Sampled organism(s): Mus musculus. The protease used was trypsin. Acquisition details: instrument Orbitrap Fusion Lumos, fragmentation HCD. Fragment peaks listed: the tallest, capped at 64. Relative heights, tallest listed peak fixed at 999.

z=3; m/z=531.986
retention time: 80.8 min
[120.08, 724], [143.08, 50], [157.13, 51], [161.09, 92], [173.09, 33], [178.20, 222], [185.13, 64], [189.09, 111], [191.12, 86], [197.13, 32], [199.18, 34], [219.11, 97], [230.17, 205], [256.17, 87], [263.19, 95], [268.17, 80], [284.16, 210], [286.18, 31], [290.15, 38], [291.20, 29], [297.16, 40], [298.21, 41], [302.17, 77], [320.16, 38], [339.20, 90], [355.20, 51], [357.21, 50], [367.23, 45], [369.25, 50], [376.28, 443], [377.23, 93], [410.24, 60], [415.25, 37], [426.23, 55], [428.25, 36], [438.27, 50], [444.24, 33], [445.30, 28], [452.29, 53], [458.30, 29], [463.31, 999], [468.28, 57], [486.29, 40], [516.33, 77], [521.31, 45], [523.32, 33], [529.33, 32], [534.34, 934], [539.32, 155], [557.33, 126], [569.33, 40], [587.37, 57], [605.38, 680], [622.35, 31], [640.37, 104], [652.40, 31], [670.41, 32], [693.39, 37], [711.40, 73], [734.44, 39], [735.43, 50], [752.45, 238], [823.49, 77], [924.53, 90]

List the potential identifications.
TSILAAITAFAASK(tmt)
Confidence in the match: 99%
Alternative assignments: n/a

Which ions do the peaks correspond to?
376.28 → y1
463.31 → y2
534.34 → y3
605.38 → y4
752.45 → y5
823.49 → y6
924.53 → y7
189.09 → b2
302.17 → b3
415.25 → b4
486.29 → b5
557.33 → b6
670.41 → b7
445.30 → y2-H2O
516.33 → y3-H2O
587.37 → y4-H2O
734.44 → y5-H2O
284.16 → b3-H2O
468.28 → b5-H2O
539.32 → b6-H2O
652.40 → b7-H2O
161.09 → a2
458.30 → a5
529.33 → a6
143.08 → AA internal
157.13 → LA-CO internal
173.09 → TA internal
185.13 → LA internal
191.12 → AF-CO internal
219.11 → AF internal
256.17 → LAA internal
268.17 → AIT-H2O internal
286.18 → AIT internal
290.15 → AFA internal
298.21 → ILA internal
320.16 → TAF internal
357.21 → AAIT internal
369.25 → ILAA internal
120.08 → imm(F)
230.17 → whole tag

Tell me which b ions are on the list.
b2, b3, b4, b5, b6 and b7.

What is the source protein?
Aldehyde oxidase 1 (Aox1, O54754), residues 809 to 822.

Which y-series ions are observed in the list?
y1, y2, y3, y4, y5, y6 and y7.

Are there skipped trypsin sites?
None were missed.